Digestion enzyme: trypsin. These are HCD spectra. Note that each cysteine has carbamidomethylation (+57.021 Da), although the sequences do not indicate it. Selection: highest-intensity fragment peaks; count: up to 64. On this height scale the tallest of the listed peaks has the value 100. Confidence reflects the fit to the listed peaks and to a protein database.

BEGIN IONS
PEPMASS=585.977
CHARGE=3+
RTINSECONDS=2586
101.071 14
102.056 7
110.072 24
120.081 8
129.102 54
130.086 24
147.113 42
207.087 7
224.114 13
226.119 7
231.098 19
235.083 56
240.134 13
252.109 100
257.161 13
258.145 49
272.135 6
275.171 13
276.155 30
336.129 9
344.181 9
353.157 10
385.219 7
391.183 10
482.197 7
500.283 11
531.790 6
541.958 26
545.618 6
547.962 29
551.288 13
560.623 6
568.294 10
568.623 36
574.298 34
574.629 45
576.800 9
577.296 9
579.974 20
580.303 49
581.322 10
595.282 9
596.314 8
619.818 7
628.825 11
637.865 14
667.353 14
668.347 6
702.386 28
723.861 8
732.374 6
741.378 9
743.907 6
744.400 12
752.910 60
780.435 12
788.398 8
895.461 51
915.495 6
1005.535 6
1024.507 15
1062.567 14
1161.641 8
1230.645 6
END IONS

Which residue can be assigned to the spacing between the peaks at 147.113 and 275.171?
Taking the difference yields 128.058, in agreement with glutamine (Q), residue mass 128.059.

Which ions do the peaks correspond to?
147.11 [y1+]; 275.17 [y2+]; 500.28 [y4+]; 915.50 [y8+]; 1062.57 [y9+]; 531.79 [y9++]; 1161.64 [y10+]; 581.32 [y10++]; 637.87 [y11++]; 702.39 [y12++]; 752.91 [y13++]; 547.96 [y14+++]; 252.11 [b2+]; 353.16 [b3+]; 482.20 [b4+]; 595.28 [b5+]; 628.83 [b11++]; 741.38 [b13++]; 129.10 [y1-H2O+]; 130.09 [y1-NH3+]; 257.16 [y2-H2O+]; 258.15 [y2-NH3+]; 385.22 [y3-H2O+]; 743.91 [y13-H2O++]; 744.40 [y13-NH3++]; 235.08 [b2-NH3+]; 336.13 [b3-NH3+]; 619.82 [b11-H2O++]; 668.35 [b12-H2O++]; 732.37 [b13-H2O++]; 224.11 [a2+]; 579.97 [prec-H2O+++]; 580.30 [prec-NH3+++]; 226.12 [int(PQ)]; 231.10 [int(TE)]; 344.18 [int(TEI)]; 101.07 [immonium Q]; 102.06 [immonium E]; 110.07 [immonium H]; 120.08 [immonium F]

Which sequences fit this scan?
{"NHTEIVFARTSPQQK": "confident, 99%"}